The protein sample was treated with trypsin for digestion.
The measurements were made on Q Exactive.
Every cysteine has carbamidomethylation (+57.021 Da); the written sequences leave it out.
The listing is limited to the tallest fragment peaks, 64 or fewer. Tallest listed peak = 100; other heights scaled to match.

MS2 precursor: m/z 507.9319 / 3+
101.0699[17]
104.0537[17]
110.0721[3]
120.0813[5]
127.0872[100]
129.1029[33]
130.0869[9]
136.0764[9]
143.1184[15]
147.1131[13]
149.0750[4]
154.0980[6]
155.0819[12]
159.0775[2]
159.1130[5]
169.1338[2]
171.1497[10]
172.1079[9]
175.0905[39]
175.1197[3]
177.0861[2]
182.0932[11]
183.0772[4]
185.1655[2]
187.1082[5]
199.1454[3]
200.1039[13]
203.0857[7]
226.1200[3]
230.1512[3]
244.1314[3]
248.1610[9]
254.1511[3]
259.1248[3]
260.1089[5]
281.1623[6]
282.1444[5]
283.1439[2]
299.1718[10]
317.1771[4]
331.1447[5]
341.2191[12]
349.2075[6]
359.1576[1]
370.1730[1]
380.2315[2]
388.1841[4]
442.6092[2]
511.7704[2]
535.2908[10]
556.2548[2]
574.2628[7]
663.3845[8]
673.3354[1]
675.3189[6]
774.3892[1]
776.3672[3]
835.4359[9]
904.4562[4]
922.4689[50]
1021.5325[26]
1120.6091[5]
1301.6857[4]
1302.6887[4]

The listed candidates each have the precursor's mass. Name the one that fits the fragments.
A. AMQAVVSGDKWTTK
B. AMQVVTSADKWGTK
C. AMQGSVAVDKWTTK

A = AMQAVVSGDKWTTK. The counts of b and y ions that match are 11 for A, 4 for B and 8 for C.

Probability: 0.99
Ion assignments:
immonium Q: 101.0699
immonium M: 104.0537
y1-H2O: 129.1029
y1-NH3: 130.0869
y1: 147.1131
a2: 175.0905
b2: 203.0857
int(VSG-H2O): 226.1200
y2-H2O: 230.1512
int(VSG): 244.1314
y2: 248.1610
int(QAV): 299.1718
b3: 331.1447
y3: 349.2075
int(VSGD): 359.1576
int(SGDK): 388.1841
y4: 535.2908
y5: 663.3845
y7: 835.4359
y8-H2O: 904.4562
y8: 922.4689
y9: 1021.5325
y10: 1120.6091
y12-H2O: 1301.6857
y12-NH3: 1302.6887